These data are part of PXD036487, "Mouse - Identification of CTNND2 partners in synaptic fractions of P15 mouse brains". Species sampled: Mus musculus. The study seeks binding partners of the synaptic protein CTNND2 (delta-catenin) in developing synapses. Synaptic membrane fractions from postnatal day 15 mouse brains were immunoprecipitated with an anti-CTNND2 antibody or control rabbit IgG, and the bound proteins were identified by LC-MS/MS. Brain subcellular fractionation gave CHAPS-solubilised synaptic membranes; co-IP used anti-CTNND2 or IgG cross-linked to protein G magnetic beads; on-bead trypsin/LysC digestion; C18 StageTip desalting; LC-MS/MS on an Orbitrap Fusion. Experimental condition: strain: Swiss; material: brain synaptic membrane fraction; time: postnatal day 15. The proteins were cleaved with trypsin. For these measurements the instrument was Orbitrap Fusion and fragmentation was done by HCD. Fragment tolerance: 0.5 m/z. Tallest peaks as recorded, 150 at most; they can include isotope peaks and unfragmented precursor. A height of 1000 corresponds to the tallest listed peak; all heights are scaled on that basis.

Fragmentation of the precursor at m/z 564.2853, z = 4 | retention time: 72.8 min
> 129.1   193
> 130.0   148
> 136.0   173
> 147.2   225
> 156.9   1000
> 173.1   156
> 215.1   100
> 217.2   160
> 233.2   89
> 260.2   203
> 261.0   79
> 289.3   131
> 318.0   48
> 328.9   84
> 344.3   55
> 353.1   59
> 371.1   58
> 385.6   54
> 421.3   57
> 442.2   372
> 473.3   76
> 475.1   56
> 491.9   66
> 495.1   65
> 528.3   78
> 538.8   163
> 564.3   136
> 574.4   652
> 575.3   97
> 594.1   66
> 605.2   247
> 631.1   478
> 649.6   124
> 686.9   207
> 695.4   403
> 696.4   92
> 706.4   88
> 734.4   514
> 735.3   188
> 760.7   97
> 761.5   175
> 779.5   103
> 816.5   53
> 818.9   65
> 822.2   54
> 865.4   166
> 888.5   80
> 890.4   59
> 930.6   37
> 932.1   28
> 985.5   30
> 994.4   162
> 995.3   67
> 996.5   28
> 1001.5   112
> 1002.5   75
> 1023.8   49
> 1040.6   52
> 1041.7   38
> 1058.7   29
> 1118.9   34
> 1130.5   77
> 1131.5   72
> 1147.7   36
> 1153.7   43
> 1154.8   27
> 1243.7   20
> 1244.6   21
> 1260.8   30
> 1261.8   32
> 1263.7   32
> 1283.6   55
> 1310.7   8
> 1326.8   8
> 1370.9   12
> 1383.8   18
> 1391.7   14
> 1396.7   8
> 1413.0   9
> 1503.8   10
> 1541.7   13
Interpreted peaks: 129.1: y1-H2O | 147.2: y1 | 260.2: y2 | 371.1: y3-H2O | 442.2: b4 | 538.8: y9++ | 574.4: y10++ | 605.2: b5 or y15+++ | 631.1: y11++ | 695.4: y12++ | 706.4: a6 | 734.4: b6 | 735.3: b6 13C | 816.5: y14-H2O++ | 865.4: b7 | 994.4: b8 | 995.3: b8 13C | 1058.7: y9-H2O | 1147.7: y10 | 1260.8: y11
Candidate: IRGDYEMEIASLRAEMELK [0.99]
Molecular formula: C96H160N26O32S2 | Precursor error: -0.6 ppm | Intensity explained: 46% | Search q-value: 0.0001 | Organism: Mus musculus | Observed mass: 2253.112 Da